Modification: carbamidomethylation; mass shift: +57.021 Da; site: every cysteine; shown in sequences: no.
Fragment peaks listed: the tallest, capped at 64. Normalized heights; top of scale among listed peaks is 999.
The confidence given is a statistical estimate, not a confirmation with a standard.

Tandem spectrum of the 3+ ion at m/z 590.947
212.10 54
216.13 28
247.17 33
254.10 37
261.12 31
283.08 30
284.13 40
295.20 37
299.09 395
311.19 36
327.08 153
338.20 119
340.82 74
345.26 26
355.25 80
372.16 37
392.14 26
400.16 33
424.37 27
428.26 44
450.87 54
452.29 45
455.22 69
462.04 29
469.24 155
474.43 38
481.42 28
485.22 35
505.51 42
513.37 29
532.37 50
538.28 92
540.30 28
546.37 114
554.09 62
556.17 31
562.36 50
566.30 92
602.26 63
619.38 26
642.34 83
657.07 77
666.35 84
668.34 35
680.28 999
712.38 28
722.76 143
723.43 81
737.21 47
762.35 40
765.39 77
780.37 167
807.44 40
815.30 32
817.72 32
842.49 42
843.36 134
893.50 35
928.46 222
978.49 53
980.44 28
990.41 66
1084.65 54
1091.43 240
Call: YYIGHFFYPNMYR, 99%
Elemental formula: C88H111N19O19S
Calculated mass: 1769.8024 Da
Share of listed intensity explained: 55%
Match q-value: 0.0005
Assigned peaks: 299.09 = a2; 327.08 = b2; 338.20 = y2; 469.24 = y3; 546.37 = b8^2+; 566.30 = y4-17; 666.35 = y10^2+; 680.28 = y5; 722.76 = y11^2+; 843.36 = y6; 928.46 = b7; 990.41 = y7; 1091.43 = b8

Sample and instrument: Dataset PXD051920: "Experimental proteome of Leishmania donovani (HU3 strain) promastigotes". The sample material stems from Leishmania donovani. Recorded for this sample: strain: HU3; material: promastigote cells; time: mid-logarithmic growth phase; medium: RPMI with 10% fetal bovine serum and hemin. Proteolysis: trypsin. Acquisition instrument: LTQ Orbitrap Velos. Fragment tolerance: 0.5 m/z.